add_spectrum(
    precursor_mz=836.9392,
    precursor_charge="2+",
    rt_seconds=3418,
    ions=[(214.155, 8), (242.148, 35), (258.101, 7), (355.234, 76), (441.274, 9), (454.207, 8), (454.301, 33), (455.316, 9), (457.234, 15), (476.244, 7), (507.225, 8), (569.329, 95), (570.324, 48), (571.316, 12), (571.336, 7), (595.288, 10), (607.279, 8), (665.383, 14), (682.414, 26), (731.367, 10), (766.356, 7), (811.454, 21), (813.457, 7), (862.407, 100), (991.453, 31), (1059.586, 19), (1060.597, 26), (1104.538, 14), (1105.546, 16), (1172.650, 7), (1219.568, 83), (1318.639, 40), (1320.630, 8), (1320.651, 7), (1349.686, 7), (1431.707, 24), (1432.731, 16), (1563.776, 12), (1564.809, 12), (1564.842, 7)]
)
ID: (+57.02)-AILVDLEPGTMDSVR
Probability correct: 75%
Precursor neutral mass: 1671.864 Da
Fragment annotation: 214.155 a2 | 242.148 b2 | 355.234 b3 | 454.301 b4 | 476.244 y4 | 569.329 b5 | 607.279 y5 | 682.414 b6 | 811.454 b7 | 862.407 y8 | 991.453 y9 | 1104.538 y10 | 1105.546 y10 M+1 | 1219.568 y11 | 1318.639 y12 | 1431.707 y13

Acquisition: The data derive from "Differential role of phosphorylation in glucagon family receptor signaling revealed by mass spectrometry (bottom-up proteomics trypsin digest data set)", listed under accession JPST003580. Material from Homo sapiens was analysed. The sample: strain: FreeStyle 293-F; material: cells; treatment: biotinylated GCGR agonist; dose: 1 µM; time: 10 min. Protein digestion was performed with trypsin.